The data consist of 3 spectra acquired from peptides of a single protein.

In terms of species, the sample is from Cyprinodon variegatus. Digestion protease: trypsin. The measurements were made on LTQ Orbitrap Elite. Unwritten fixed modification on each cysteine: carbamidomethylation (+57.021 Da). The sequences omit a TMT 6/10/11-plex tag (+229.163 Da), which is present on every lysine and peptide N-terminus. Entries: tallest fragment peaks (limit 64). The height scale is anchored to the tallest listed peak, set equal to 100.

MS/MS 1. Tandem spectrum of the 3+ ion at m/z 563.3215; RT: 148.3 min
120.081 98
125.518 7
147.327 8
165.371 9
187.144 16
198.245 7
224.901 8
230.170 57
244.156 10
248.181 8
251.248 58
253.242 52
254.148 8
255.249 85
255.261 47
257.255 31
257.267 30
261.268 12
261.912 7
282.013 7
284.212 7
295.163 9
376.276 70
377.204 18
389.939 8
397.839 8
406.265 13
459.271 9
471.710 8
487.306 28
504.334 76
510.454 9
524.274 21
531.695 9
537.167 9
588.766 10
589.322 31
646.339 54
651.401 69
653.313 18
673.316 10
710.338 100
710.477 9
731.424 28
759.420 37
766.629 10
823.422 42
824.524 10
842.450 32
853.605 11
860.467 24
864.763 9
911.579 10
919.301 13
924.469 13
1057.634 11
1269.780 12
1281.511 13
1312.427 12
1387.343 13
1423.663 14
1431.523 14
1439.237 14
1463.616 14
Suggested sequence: M[Oxidation]FEGLTLFQK
Confidence: 99%
Identified fragments: {"immonium F": 120.081, "tag ion": 230.170, "y2-NH3 2+": 244.156, "y1": 376.276, "b1": 377.204, "y2-NH3": 487.306, "y2": 504.334, "b2": 524.274, "b3-CH4SO": 589.322, "b4-CH4SO": 646.339, "y3": 651.401, "b3": 653.313, "b4": 710.338, "b5-CH4SO": 759.420, "b5": 823.422, "b6-CH4SO": 860.467, "b6": 924.469}

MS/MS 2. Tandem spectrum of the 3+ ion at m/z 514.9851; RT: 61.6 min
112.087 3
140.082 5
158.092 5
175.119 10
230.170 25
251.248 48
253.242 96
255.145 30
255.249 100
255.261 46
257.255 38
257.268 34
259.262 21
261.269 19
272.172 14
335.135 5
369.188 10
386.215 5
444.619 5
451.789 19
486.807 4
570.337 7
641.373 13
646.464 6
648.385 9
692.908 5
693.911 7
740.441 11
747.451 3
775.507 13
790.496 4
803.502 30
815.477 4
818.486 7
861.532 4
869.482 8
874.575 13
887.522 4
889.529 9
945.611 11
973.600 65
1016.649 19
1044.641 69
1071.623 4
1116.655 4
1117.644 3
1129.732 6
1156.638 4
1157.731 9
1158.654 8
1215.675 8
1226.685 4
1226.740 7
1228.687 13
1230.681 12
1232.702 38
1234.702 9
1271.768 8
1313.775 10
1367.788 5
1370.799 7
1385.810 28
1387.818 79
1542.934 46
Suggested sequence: SKEVAAINPR
Confidence: 99%
Identified fragments: {"immonium R-NH3": 112.087, "y1-NH3": 158.092, "y1": 175.119, "tag ion": 230.170, "y2-NH3": 255.145, "y2": 272.172, "y3-NH3": 369.188, "y3": 386.215, "b4 2+": 451.789, "y5": 570.337, "y6": 641.373, "a2": 646.464, "y7": 740.441, "a3": 775.507, "b3": 803.502, "y8": 869.482, "a5": 945.611, "b5": 973.600, "a6": 1016.649, "b6": 1044.641, "a7": 1129.732, "b7": 1157.731, "y9": 1226.740, "b8": 1271.768, "parent": 1542.934}

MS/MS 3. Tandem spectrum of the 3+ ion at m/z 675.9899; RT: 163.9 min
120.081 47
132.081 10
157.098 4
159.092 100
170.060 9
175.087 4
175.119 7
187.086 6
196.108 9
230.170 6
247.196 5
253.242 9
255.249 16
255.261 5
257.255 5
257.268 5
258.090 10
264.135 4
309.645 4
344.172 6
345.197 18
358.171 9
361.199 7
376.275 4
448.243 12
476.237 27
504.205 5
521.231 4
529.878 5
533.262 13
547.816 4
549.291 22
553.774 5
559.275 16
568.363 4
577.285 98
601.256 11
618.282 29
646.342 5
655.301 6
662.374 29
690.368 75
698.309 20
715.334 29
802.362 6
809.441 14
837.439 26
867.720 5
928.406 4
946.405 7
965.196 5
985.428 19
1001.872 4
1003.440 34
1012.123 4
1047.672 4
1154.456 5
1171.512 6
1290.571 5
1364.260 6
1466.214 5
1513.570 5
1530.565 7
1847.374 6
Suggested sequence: DMTLFWGSGSPPCWR
Confidence: 99%
Identified fragments: {"immonium F": 120.081, "immonium W": 159.092, "y1": 175.119, "tag ion": 230.170, "PC internal": 258.090, "y4 2+": 309.645, "y2-NH3": 344.172, "b1": 345.197, "y5 2+": 358.171, "y2": 361.199, "a2": 448.243, "b2": 476.237, "y3-NH3": 504.205, "y3": 521.231, "a3": 549.291, "b3-H2O": 559.275, "b3": 577.285, "y4-NH3": 601.256, "y4": 618.282, "a4": 662.374, "b4": 690.368, "y5-NH3": 698.309, "y5": 715.334, "y6": 802.362, "a5": 809.441, "b5": 837.439, "y8-H2O": 928.406, "y9-H2O": 985.428, "y9": 1003.440, "y10-H2O": 1171.512}

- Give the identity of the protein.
  Glutathione S-transferase rho (A0A3Q2E7J5).

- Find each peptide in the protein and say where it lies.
  DMTLFWGSGSPPCWR (49-63), SKEVAAINPR (90-99), MFEGLTLFQK (148-157).

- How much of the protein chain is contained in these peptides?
  They cover 35 of 268 residues (13%).